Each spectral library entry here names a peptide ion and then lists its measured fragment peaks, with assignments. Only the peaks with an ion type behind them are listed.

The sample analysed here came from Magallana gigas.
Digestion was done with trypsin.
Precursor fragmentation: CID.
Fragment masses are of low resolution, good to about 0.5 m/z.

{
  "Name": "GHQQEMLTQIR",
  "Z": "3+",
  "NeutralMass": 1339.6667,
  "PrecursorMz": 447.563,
  "masses": [175.17, 195.09, 288.30, 290.67, 306.69, 315.91, 356.20, 399.25, 412.82, 416.31, 441.64, 463.26, 517.28, 518.33, 527.26, 564.92, 580.23, 581.33, 583.88, 612.37, 613.42, 630.40, 631.28, 711.22, 712.30],
  "heights": [4, 5, 9, 7, 9, 10, 20, 3, 69, 20, 100, 15, 58, 19, 15, 12, 14, 3, 11, 15, 6, 20, 7, 10, 3],
  "annotation": ["y1", "b2", "y2", "b5^2", "y5-18^2", "y5^2", "b6^2", "y3-17", "b7^2", "y3", "prec-18^3", "b8^2", "y4", "y4 isotope", "b9^2", "y9-18^2", "b5", "b5 isotope", "b10^2", "y5-18", "y5-18 isotope", "y5", "y5 isotope", "b6", "b6 isotope"]
}
ID confidence: confident